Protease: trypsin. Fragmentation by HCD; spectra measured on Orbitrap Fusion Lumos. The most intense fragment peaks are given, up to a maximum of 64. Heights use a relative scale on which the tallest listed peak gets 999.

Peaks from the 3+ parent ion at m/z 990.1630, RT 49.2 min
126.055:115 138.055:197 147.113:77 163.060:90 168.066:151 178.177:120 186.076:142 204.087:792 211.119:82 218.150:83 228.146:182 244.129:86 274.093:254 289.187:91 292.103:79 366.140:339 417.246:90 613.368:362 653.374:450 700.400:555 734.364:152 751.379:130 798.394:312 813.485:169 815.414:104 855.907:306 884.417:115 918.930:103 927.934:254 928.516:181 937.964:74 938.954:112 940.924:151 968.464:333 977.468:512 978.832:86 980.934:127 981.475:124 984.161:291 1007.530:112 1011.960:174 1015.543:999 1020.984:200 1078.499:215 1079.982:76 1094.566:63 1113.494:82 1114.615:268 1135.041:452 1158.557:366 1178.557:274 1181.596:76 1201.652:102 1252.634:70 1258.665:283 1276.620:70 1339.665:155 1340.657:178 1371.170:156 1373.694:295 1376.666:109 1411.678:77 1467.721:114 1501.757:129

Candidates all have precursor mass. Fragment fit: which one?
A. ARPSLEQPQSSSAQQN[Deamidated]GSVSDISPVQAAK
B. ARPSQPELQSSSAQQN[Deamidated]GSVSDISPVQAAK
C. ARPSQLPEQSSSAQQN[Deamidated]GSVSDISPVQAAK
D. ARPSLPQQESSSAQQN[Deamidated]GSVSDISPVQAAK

It is C, ARPSQLPEQSSSAQQN[Deamidated]GSVSDISPVQAAK. Matched b and y ions stand at 38 for A, 38 for B, 40 for C and 38 for D.

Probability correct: 99%
What each peak is: 147.113: y1+; 211.119: b2-NH3+; 218.150: y2+; 228.146: b2+; 244.129: GSV internal; 289.187: y3+; 417.246: y4+; 613.368: y6+; 653.374: b6+; 700.400: y7+; 734.364: b14++; 751.379: y15++; 798.394: b15++; 813.485: y8+; 815.414: y16++; 855.907: b16++; 884.417: b17++; 918.930: b18-H2O++; 927.934: b18++; 928.516: y9+; 937.964: y19++; 968.464: b19-H2O++; 977.468: b19++; 981.475: y20++; 984.161: p-H2O+++; 1007.530: b9+; 1015.543: y10+; 1020.984: b20++; 1078.499: b21++; 1094.566: b10+; 1114.615: y11+; 1135.041: b22++; 1158.557: y23++; 1178.557: b23++; 1181.596: b11+; 1201.652: y12+; 1258.665: y13+; 1276.620: b25++; 1339.665: b13+; 1340.657: b26++; 1371.170: y27++; 1373.694: y14+; 1411.678: b28++; 1467.721: b14+; 1501.757: y15+